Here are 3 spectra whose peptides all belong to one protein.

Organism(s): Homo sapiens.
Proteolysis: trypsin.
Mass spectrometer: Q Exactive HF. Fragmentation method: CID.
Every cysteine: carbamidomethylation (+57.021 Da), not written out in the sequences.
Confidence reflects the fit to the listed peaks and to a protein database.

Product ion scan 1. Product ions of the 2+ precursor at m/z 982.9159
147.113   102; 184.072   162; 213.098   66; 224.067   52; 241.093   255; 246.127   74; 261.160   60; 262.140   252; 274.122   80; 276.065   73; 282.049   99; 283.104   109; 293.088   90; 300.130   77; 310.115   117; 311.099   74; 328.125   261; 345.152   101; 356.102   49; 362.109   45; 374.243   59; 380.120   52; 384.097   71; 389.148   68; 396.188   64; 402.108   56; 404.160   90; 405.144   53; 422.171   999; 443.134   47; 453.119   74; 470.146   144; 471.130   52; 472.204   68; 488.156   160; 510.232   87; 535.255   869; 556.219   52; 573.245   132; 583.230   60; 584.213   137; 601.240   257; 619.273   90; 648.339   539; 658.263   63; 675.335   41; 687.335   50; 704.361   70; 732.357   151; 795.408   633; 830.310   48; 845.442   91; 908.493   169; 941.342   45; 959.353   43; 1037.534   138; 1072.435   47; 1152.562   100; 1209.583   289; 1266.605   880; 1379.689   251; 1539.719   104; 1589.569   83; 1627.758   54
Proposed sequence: NS[Phospho]GSCLGGDEIFLLCDK
How sure: highly likely
Not ruled out: nothing close
Peak annotations:
- 147.113: y1
- 184.072: b2-H3PO4
- 241.093: b3-H3PO4
- 246.127: int(CL-CO)
- 261.160: int(IF)
- 262.140: y2
- 274.122: int(CL)
- 276.065: int(CD)
- 282.049: b2
- 328.125: b4-H3PO4
- 374.243: int(IFL)
- 389.148: int(LCD)
- 404.160: y3-H2O
- 405.144: y3-NH3
- 422.171: y3
- 488.156: b5-H3PO4
- 535.255: y4
- 601.240: b6-H3PO4
- 648.339: y5
- 658.263: b7-H3PO4
- 795.408: y6
- 830.310: b9-H3PO4
- 908.493: y7
- 959.353: b10-H3PO4
- 1037.534: y8
- 1072.435: b11-H3PO4
- 1152.562: y9
- 1209.583: y10
- 1266.605: y11
- 1379.689: y12
- 1539.719: y13

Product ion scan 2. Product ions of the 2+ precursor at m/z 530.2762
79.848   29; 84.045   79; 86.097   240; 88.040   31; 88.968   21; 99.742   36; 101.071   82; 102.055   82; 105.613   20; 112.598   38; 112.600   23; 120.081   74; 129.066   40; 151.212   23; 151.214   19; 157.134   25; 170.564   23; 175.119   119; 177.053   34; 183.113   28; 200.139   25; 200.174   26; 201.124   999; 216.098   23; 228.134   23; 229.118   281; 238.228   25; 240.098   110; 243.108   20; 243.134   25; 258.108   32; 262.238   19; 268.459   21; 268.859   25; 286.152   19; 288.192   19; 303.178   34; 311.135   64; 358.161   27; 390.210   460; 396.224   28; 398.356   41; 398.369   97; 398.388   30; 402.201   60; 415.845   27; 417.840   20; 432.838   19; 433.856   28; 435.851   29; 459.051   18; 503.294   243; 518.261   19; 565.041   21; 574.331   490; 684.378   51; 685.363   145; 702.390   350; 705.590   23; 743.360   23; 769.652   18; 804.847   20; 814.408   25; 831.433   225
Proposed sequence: DLEQAISQR
How sure: almost certain
Not ruled out: nothing close
Peak annotations:
- 84.045: imm E-H2O
- 86.097: imm L/I
- 88.040: a1
- 101.071: imm Q
- 102.055: imm E
- 175.119: y1
- 201.124: a2
- 216.098: int(SQ)
- 229.118: b2
- 240.098: int(EQ-H2O)
- 243.134: int(LE)
- 258.108: int(EQ)
- 286.152: y2-NH3
- 303.178: y2
- 358.161: b3
- 390.210: y3
- 503.294: y4
- 574.331: y5
- 684.378: y6-H2O
- 685.363: y6-NH3
- 702.390: y6
- 814.408: y7-NH3
- 831.433: y7

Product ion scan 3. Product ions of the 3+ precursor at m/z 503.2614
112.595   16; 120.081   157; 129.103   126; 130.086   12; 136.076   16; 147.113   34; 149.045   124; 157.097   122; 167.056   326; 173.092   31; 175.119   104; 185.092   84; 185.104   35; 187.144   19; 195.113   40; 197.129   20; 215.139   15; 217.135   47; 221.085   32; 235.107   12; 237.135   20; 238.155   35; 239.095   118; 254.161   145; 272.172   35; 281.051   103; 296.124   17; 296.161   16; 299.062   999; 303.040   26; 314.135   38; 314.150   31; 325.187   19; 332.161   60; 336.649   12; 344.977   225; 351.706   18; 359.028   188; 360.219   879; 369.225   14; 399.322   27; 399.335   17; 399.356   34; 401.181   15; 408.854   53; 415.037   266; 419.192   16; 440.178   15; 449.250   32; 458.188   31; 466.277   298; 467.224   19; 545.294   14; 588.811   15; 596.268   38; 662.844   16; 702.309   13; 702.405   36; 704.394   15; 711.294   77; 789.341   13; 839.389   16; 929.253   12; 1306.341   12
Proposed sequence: SPFSGPTDPRPPPR
How sure: almost certain
Not ruled out: nothing close
Peak annotations:
- 120.081: imm F
- 157.097: a2
- 175.119: y1
- 185.092: b2
- 254.161: y2-H2O
- 272.172: y2
- 296.124: int(PTD-H2O)
- 314.135: int(PTD)
- 314.150: b3-H2O
- 332.161: b3
- 351.706: y6-NH3++
- 360.219: y6++
- 369.225: y3
- 401.181: b4-H2O
- 419.192: b4
- 449.250: y4-NH3
- 466.277: y4
- 545.294: y10++
- 588.811: y11++
- 702.405: y6-NH3
- 789.341: b8

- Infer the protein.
  Transcription factor p65 (RELA, Q04206).

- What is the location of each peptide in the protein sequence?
  DLEQAISQR (125-133), NSGSCLGGDEIFLLCDK (202-218), SPFSGPTDPRPPPR (316-329).

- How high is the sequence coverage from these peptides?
  That is 40 of 551 residues, so 7%.